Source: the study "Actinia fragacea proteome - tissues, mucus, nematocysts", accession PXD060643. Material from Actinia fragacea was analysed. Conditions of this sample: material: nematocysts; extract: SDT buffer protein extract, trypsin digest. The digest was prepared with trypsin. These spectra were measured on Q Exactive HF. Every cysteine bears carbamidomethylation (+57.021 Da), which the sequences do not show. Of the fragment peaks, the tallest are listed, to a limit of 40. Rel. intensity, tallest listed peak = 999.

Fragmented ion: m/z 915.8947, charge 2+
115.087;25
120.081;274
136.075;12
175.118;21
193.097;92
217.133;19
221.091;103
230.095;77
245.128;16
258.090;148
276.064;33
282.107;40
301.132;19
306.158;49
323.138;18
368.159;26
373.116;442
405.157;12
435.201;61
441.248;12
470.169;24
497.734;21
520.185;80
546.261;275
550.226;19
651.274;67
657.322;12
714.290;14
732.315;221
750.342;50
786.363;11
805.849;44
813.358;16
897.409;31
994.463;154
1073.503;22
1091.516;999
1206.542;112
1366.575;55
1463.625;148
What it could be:
1. GYFPCDPPFVTDEMR: 99%
Elemental formula: C82H115N19O25S2
Theoretical neutral mass: 1829.7753 Da
Precursor error: -0.2 ppm
Matched intensity: 97%
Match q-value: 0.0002
Protein: Uncharacterized protein LOC116287357 (LOC116287357, A0A6P8H0D8)
Protein positions: 69-83
Matched peaks: 120.081 (immonium F), 136.075 (immonium Y), 175.118 (y1), 193.097 (a2), 217.133 (int FP-CO), 221.091 (b2), 230.095 (int PC-CO), 245.128 (int FP), 258.090 (int PC), 276.064 (int CD), 306.158 (y2), 368.159 (b3), 373.116 (int PCD), 405.157 (int FPC), 435.201 (y3), 441.248 (int PPFV), 470.169 (int PCDP), 497.734 (y8 2+), 520.185 (int FPCD), 546.261 (y9 2+), 550.226 (y4), 651.274 (y5), 657.322 (int PPFVTD), 714.290 (int PCDPPF), 732.315 (y12 2+), 750.342 (y6), 805.849 (y13 2+), 897.409 (y7), 994.463 (y8), 1073.503 (y9-H2O), 1091.516 (y9), 1206.542 (y10), 1366.575 (y11), 1463.625 (y12)